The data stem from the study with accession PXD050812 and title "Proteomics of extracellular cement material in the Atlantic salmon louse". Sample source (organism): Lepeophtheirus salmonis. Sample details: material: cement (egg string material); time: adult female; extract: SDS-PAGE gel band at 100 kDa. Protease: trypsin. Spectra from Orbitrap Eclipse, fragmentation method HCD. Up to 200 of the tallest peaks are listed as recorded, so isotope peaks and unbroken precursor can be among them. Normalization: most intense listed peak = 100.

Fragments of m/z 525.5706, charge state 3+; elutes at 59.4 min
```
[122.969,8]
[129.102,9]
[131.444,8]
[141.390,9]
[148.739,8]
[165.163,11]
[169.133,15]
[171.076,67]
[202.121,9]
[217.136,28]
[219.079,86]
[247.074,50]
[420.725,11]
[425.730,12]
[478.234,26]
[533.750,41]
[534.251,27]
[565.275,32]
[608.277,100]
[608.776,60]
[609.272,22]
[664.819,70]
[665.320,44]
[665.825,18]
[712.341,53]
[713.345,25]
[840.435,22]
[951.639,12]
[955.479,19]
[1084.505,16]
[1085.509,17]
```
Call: DMIMEDKFENFR, probability 0.99
Modified residues: none
Elemental formula: C68H103N17O22S2
Calculated monoisotopic mass: 1573.6905 Da
Explained intensity: 77%
Bonds covered: 7 of 11
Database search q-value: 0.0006
Order taken from the database: D1-M2, E9-R12
Ions assigned:
565.275 y4
712.341 y5 +F
840.435 y6 +K
420.725 y6^2
478.234 y7^2 +D
1084.505 y8 +E
608.277 y9^2 +M
664.819 y10^2 +I
247.074 b2 +DM
533.750 y8-18^2
219.079 a2
534.251 y8-18^2 13C
608.776 y9^2 13C
609.272 y9^2 13C2
665.320 y10^2 13C
665.825 y10^2 13C2
713.345 y5 13C
1085.509 y8 13C